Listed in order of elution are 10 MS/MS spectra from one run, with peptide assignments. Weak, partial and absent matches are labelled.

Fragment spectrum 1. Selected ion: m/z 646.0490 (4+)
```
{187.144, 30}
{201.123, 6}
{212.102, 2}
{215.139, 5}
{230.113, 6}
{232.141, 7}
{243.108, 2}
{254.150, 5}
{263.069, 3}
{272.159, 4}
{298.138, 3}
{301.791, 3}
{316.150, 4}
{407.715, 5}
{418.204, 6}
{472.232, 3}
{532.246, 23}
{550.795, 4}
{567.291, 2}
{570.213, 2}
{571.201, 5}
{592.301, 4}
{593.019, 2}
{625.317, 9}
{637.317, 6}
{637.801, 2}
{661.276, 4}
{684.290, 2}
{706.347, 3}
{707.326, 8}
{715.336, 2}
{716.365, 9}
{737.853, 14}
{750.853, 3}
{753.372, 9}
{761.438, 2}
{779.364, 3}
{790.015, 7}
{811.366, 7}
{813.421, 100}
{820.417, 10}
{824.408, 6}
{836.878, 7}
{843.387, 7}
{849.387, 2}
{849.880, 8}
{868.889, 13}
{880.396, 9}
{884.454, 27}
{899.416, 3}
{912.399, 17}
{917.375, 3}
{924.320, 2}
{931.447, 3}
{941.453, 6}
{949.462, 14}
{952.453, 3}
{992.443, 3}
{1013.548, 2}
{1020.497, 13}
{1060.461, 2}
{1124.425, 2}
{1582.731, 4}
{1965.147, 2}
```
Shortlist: no peptide assigned
Seems to contain ions of: LSDM[Oxidation]GSDDSKAPAINGEGR [z=3] - 201.123: b2, 232.141: y2, 316.150: b3, 418.204: y4, 532.246: y5, 716.365: y7, 813.421: y8, 884.454: y9, 924.320: b9

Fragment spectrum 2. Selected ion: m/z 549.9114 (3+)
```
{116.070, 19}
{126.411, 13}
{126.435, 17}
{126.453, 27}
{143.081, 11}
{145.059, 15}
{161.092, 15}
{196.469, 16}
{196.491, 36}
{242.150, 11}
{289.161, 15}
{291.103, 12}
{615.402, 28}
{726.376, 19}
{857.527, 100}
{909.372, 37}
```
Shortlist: unidentified

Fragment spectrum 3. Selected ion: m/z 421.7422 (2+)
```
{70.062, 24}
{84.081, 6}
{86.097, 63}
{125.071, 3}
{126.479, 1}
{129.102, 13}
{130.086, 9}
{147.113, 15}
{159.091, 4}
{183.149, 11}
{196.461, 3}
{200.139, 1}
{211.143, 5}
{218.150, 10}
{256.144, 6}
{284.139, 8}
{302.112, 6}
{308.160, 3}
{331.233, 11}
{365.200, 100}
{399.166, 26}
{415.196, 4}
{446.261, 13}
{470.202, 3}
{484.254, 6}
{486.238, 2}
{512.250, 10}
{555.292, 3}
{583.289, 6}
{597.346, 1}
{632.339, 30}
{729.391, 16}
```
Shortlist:
* KYYGALK: unlikely, 20%
* LPNEKGGK: unlikely, 10%
* something unlisted: likely, 70%
Peaks accounted for, taking the likeliest candidate: 86.097: L/I immonium, 147.113: y1, 129.102: y1-H2O, 331.233: y3, 512.250: b4, 130.086: y1-NH3, 84.081: K-NH3 immonium, 484.254: a4, 583.289: b5, 555.292: a5

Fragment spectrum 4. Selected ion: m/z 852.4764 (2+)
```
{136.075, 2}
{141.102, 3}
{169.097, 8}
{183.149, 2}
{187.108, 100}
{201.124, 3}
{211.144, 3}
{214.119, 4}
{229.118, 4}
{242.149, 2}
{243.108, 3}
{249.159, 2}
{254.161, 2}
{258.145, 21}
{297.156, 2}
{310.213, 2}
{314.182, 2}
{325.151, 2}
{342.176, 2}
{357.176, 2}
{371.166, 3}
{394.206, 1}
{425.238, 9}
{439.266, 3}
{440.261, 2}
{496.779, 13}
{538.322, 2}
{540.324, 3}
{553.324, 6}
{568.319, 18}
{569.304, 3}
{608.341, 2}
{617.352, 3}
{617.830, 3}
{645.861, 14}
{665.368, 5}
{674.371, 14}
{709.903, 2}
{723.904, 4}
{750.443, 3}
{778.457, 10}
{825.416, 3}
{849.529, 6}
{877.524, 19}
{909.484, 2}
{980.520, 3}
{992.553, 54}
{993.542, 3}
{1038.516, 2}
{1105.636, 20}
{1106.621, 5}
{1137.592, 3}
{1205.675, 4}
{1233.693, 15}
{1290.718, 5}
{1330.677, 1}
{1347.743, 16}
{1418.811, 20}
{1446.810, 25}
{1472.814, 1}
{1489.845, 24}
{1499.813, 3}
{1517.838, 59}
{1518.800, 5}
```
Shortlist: none found

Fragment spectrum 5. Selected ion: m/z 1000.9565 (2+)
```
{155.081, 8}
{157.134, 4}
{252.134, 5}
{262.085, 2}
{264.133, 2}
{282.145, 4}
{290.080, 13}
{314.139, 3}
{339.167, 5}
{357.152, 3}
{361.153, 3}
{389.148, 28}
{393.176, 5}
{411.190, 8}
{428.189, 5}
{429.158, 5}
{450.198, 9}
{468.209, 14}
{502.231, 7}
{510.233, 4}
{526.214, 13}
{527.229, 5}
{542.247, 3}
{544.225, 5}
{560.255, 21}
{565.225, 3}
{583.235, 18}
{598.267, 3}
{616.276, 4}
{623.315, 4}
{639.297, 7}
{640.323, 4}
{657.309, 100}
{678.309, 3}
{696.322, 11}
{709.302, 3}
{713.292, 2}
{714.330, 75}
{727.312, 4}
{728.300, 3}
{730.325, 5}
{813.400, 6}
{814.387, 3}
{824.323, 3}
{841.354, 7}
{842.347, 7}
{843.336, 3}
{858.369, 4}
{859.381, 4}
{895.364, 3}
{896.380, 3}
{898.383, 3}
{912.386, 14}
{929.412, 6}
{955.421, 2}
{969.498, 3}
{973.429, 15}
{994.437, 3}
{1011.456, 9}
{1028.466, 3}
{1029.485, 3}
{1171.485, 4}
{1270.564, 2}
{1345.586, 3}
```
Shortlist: unidentified

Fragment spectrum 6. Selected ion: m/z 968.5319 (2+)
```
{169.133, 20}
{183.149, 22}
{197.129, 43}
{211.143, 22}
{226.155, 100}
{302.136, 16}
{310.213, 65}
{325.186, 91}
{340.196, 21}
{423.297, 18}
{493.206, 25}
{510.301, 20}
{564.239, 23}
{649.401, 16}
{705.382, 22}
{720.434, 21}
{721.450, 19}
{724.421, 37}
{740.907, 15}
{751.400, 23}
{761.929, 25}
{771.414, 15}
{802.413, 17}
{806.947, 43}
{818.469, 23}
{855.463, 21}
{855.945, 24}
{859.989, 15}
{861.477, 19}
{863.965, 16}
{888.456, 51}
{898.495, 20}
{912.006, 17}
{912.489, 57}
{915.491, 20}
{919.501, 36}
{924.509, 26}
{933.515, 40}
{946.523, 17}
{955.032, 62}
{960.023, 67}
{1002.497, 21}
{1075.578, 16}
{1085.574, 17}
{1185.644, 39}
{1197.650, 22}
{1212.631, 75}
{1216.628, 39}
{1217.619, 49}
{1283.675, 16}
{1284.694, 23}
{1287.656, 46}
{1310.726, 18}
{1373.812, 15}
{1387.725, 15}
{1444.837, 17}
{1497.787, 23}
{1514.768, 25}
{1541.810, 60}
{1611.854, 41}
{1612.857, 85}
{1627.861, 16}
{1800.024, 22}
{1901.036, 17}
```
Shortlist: no reliable match

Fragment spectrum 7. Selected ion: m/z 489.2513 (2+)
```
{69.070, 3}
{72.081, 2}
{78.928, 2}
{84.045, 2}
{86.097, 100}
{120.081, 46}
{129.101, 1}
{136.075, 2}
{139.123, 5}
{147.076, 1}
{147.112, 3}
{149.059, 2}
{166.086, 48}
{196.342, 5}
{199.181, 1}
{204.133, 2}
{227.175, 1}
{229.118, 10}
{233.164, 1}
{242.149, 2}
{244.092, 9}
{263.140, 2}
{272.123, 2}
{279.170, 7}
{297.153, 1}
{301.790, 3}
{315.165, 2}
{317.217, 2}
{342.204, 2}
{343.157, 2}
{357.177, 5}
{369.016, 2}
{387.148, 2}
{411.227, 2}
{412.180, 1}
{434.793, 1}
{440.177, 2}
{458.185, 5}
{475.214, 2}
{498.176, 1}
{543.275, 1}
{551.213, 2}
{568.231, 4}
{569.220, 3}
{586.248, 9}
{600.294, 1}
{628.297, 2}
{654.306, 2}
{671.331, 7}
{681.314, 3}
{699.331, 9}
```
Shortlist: no peptide assigned

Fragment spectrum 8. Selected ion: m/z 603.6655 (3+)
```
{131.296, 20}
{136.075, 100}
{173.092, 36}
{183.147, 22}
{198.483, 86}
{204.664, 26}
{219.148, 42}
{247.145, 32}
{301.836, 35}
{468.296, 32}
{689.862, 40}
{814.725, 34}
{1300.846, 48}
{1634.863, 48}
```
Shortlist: unknown

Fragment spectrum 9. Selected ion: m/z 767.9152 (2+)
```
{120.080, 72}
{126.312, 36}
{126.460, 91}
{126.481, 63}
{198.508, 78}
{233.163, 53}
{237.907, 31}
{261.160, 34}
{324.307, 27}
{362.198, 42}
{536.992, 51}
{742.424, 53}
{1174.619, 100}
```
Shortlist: none found

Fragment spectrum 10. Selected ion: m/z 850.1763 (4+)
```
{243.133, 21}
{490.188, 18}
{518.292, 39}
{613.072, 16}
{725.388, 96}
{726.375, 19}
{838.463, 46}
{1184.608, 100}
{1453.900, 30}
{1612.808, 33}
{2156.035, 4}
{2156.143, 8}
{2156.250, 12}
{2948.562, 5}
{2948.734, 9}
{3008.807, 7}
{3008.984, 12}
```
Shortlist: no reliable match

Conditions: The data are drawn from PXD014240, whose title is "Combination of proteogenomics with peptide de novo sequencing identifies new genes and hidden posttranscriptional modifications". Source species: Sordaria macrospora. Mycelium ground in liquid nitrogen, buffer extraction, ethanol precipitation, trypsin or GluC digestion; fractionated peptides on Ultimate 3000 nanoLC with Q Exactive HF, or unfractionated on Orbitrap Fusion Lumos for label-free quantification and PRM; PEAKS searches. The sample: strain: R19027 (wild type); genotype: wild type; genome: PRJNA391581; material: mycelium; time: 7 days; medium: BMM liquid medium; method: trypsin digestion, pH 8. Proteins were cut into peptides with trypsin.